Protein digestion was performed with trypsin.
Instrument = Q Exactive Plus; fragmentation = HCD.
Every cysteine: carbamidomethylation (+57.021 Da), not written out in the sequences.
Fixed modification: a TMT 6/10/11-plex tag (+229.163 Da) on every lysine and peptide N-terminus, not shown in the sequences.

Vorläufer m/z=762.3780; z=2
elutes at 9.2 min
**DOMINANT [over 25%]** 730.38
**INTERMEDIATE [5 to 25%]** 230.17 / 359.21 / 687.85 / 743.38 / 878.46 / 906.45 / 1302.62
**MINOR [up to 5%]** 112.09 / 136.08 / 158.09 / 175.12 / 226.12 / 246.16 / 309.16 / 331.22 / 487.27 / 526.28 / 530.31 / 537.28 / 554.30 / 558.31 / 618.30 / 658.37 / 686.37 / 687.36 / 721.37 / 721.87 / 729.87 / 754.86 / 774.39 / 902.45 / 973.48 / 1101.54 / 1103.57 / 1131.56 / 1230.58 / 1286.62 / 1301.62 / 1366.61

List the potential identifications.
EQAQGYPQM(ox)AR, 0.99

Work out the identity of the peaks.
175.12 → y1
246.16 → y2
618.30 → y5
359.21 → b1
487.27 → b2
558.31 → b3
686.37 → b4
743.38 → b5
906.45 → b6
1131.56 → b8
158.09 → y1-NH3
554.30 → y5-CH4SO
774.39 → y7-CH4SO
902.45 → y8-CH4SO
1101.54 → y10-CH4SO
331.22 → a1
530.31 → a3
658.37 → a4
878.46 → a6
1103.57 → a8
730.38 → precursor-CH4SO 2+
112.09 → imm. R-NH3
136.08 → imm. Y
230.17 → whole tag

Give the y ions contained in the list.
y1, y2 and y5.

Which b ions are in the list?
b1, b2, b3, b4, b5, b6 and b8.

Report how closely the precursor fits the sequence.
The calculated m/z comes out at 762.3773, for an error of +0.9 ppm.